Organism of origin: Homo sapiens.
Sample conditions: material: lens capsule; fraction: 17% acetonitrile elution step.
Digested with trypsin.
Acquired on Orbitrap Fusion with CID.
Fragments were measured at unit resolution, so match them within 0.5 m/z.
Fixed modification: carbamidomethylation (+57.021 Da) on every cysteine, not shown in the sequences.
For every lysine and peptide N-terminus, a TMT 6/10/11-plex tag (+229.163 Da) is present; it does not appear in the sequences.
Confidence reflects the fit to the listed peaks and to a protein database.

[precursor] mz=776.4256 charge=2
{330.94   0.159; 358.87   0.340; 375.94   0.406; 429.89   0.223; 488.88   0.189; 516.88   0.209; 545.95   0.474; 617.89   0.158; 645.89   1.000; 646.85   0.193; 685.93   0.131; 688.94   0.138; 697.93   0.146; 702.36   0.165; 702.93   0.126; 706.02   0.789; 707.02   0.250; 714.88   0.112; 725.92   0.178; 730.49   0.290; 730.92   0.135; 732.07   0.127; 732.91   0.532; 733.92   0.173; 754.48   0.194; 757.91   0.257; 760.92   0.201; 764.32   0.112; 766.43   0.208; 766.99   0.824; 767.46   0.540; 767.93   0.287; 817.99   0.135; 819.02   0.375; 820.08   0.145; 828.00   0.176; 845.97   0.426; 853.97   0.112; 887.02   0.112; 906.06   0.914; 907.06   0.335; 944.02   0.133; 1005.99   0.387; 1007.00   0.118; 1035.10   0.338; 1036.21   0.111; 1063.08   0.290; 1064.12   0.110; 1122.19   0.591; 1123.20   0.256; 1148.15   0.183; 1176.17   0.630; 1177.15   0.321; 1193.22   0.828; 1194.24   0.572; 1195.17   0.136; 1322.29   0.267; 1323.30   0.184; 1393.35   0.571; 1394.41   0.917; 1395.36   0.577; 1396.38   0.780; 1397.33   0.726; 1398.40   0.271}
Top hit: EASESLCGLK
Certainty: 0.99
Mods: only the fixed ones | Chemical formula: C60[13C]8H116N14[15N]2O22S | Precursor error: -0.9 ppm | Intensity explained: 61% | Specificity: one end was not made by the enzyme | Order not fixed by the main ion series: none
Fragment ions: 330.94 [a1]; 358.87 [b1]; 375.94 [y1]; 429.89 [b2]; 488.88 [y2 or a3]; 516.88 [b3]; 545.95 [y3]; 617.89 [a4]; 645.89 [b4]; 646.85 [b4 iso1]; 688.94 [y4-NH3]; 706.02 [y4]; 707.02 [y4 iso1]; 714.88 [b5-H2O]; 732.91 [b5]; 733.92 [b5 iso1]; 766.99 [precursor-H2O++]; 819.02 [y5]; 820.08 [y5 iso1]; 828.00 [b6-H2O]; 845.97 [b6]; 906.06 [y6]; 907.06 [y6 iso1]; 1005.99 [b7]; 1007.00 [b7 iso1]; 1035.10 [y7]; 1036.21 [y7 iso1]; 1063.08 [b8]; 1064.12 [b8 iso1]; 1122.19 [y8]; 1123.20 [y8 iso1]; 1176.17 [b9]; 1177.15 [b9 iso1]; 1193.22 [y9]; 1194.24 [y9 iso1]